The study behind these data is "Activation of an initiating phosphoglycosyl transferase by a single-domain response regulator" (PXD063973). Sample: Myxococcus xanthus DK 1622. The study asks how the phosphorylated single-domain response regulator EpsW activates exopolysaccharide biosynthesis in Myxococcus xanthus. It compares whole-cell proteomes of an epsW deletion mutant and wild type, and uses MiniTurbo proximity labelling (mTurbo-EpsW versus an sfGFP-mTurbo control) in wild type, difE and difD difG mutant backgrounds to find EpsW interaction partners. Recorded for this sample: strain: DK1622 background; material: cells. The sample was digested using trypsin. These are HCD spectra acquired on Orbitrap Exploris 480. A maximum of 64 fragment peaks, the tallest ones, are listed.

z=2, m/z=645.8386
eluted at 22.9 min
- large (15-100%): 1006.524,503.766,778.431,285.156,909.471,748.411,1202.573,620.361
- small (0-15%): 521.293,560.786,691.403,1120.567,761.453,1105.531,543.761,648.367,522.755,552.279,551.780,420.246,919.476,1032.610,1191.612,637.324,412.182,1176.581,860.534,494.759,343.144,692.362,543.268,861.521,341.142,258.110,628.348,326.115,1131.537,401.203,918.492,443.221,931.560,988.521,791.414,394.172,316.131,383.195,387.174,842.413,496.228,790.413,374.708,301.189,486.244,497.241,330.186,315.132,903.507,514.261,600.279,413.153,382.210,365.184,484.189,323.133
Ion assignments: y4 (420.246), y5 +T (521.293), y6 +V (620.361), y7 +A (691.403), y8 +S (778.431), y9 +M (909.471), y10 +P (1006.524), y10^2 (503.766), y11 +N (1120.567), y11^2 (560.786), y12 +A (1191.612), b3 +VAN (285.156), b4 +P (382.210), b6 +MS (600.279), y10-H2O (988.521), y10-H2O^2 (494.759), y11-H2O^2 (551.780), y11-NH3^2 (552.279), b4-NH3 (365.184), p-NH3^2 (637.324), int PMS (316.131), int NPM (343.144)
Potential peptides:
1. VANPMSAVTSSVK, very high
Formula: C54H95N15O19S
Calculated mass: 1289.6649 Da
Mass error: -1.8 ppm
Source protein: fructose-bisphosphate aldolase (MXAN_3743, Q1D5Z8)
Location: 131-143
Residues the ladder does not order: S10-K13
Likely also present: EQTAVLSIATTR/2 at m/z 645.36, with b2 (258.110), y6 (648.367), y7 (761.453), y9 (931.560), y10 (1032.610)